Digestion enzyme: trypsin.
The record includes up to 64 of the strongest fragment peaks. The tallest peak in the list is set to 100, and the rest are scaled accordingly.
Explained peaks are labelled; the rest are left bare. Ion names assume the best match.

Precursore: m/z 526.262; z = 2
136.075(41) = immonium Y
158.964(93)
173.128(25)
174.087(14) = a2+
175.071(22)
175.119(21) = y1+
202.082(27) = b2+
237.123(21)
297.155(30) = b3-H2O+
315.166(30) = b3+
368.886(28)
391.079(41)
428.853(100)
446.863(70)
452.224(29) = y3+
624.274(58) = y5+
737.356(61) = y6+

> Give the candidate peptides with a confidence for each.
1. NSIIGDNYR, probability 0.99

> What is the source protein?
Meprin A subunit beta (Mep1b, P28826), residues 63 to 71.

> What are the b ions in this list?
b2 and b3.

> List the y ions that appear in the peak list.
y1, y3, y5 and y6.

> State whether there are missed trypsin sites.
None.